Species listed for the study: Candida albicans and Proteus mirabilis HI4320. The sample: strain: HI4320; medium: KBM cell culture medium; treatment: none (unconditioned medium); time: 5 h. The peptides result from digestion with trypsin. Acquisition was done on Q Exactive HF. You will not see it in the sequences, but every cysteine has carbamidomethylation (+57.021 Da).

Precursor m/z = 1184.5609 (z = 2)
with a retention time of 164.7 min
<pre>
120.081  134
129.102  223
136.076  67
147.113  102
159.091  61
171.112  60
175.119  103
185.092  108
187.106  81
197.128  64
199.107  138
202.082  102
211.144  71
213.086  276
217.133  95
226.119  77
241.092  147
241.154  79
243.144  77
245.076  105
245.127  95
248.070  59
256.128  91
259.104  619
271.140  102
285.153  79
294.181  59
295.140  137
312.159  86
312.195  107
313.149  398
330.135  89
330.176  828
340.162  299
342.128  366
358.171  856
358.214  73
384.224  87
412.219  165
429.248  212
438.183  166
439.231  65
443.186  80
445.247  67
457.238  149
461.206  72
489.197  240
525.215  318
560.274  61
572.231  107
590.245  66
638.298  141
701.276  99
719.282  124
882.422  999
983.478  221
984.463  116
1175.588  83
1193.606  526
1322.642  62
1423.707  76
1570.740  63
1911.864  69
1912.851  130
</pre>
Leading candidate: SGGGVVPDEFTEPLTPFLSCMK
Reliability: very strong, 99%
Close rivals: none
PTMs: only the fixed ones
Formula: C105H162N24O34S2
Theoretical neutral mass: 2367.1127 Da
Intensity explained: 77%
Backbone bonds with an ion: 13 of 21
Source protein: YkgJ family cysteine cluster protein (PMI1941, B4F098)
Measured neutral mass: 2367.107 Da
Order not fixed by the main ion series: S1-G3, P7-F10, P13-L14, P16-F17, C20-M21
Peak annotations: 147.113: y1; 438.183: y3; 525.215: y4; 638.298: y5; 882.422: y7; 983.478: y8; 1193.606: y10; 1322.642: y11; 1423.707: y12; 1911.864: y16; 202.082: b3; 259.104: b4; 358.171: b5; 457.238: b6; 129.102: y1-H2O; 1175.588: y10-H2O; 241.092: b4-H2O; 340.162: b5-H2O; 439.231: b6-H2O; 330.176: a5; 429.248: a6; 171.112: internal-TP-CO; 185.092: internal-PD-CO; 197.128: internal-VP; 199.107: internal-TP; 211.144: internal-PL; 213.086: internal-PD; 217.133: internal-PF-CO; 245.076: internal-DE; 245.127: internal-PF; 248.070: internal-SC; 271.140: internal-GGGV; 342.128: internal-PDE; 358.214: internal-PFL; 445.247: internal-PFLS; 489.197: internal-PDEF; 590.245: internal-PDEFT; 120.081: imm. F; 1912.851: y16 isotope